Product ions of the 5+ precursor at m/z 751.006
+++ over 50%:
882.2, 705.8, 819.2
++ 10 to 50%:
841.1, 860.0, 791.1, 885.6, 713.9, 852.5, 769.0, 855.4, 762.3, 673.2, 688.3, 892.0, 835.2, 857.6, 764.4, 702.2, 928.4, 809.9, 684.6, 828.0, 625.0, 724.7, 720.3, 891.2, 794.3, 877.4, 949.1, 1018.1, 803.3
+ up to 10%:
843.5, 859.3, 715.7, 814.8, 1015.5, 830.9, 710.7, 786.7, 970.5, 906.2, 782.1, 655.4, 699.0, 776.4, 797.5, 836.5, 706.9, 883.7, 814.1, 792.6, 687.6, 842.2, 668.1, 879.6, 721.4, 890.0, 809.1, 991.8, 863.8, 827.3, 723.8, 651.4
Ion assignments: b18 3+ at 705.8; y16 2+ at 819.2; b7 at 843.5; y8 at 857.6; y9 at 970.5
Top hit: DLYSINHGQVEMNPRRFGGTAPLVKLGAHFKKVA 0.90
Modified residues: none; Calculated mass: 3749.9940 Da; Matched intensity: 14%; Cleavages seen: 4 of 33; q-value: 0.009; Protein's organism: Schizosaccharomyces pombe; Measured neutral mass: 3749.994 Da; Order not fixed by the main ion series: D1-H7, G8-G18, G19-K25, G27-A34

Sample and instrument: The sample comes from Schizosaccharomyces pombe OY26. Conditions of this sample: strain: oy26; material: whole cell lysate; extract: in-gel digest with AspN. Digestion was done with Asp-N. Peptides were fragmented with CID and the spectra were recorded on LTQ Orbitrap Elite. Fragment masses are of low resolution, good to about 0.5 m/z.